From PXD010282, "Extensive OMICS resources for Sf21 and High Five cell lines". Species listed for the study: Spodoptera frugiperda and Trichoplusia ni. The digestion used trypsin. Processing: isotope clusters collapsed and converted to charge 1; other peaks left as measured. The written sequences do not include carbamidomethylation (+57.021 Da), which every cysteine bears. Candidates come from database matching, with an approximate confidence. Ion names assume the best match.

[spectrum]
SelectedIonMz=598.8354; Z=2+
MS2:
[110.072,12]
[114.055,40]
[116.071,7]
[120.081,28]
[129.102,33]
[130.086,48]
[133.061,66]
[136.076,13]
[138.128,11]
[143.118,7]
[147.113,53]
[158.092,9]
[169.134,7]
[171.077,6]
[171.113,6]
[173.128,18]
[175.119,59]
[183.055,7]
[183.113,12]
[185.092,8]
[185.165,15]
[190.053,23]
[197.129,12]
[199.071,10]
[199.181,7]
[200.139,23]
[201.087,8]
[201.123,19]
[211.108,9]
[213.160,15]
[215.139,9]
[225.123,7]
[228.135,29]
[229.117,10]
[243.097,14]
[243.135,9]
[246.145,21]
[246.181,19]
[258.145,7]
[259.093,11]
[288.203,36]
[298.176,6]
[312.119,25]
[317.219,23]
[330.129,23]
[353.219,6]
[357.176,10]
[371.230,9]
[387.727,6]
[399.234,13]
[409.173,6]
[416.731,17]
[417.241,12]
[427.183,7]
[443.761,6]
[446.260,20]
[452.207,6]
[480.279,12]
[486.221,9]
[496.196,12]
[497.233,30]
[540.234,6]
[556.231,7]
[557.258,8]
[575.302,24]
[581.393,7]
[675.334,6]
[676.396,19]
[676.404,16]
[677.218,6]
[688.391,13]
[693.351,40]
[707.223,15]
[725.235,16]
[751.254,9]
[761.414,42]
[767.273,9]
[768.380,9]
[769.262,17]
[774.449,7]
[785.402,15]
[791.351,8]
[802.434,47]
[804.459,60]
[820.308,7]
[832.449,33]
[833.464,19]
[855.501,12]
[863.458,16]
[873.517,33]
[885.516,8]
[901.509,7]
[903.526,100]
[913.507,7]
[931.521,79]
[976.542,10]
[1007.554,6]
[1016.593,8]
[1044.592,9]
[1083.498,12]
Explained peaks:
y1+ 147.113
y4+ 446.260
y5+ 575.302
y8+ 832.449
y8++ 416.731
y9+ 931.521
y1-H2O+ 129.102
y1-NH3+ 130.086
y2-H2O+ 200.139
y2-NH3+ 201.123
y9-H2O+ 913.507
H immonium 110.072
What it could be: {"KHVGLSELDAK": "65%"}